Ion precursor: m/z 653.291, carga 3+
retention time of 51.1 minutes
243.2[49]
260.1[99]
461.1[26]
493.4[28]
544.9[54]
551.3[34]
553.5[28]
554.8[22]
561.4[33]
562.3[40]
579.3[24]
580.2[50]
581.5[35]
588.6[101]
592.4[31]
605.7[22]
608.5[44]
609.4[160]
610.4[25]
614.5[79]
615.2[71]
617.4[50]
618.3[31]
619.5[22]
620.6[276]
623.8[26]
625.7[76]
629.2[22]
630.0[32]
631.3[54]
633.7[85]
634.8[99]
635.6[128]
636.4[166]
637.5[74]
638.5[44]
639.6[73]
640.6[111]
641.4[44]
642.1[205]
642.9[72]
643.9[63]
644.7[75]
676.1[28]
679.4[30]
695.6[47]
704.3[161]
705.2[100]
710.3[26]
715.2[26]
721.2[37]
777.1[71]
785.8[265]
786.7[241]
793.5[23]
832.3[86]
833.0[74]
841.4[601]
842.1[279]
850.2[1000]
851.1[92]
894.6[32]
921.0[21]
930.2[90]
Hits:
1) VC(cam)QYTMSGHTNSVSC(cam)VK: 99%
Molecular formula: C79H128N24O28S3 | Explained intensity: 47% | Precursor neutral mass: 1956.851 Da
Peak identities: b2 = 260.1, y4 = 493.4, y10++ = 544.9, b4 = 551.3, y11++ = 588.6, y5 = 592.4, y16+++ = 620.6, b11++ = 640.6, y6 = 679.4, y13++ = 704.3, y14++ = 785.8, y7 = 793.5, y15-H2O++ or y15-NH3++ = 841.4, y15++ = 850.2, y8 = 894.6, y16++ = 930.2

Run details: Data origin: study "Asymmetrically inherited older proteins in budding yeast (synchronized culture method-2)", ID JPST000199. The sample material stems from Saccharomyces cerevisiae. The sample: run type: fraction series; material: daughter cells; time: one synchronized cell cycle from virgin G1 cells; fraction: 22. Enzymatic digestion was performed using trypsin. What were the spectra measured on? LTQ Orbitrap. Expect fragment mass errors of up to 0.5 m/z.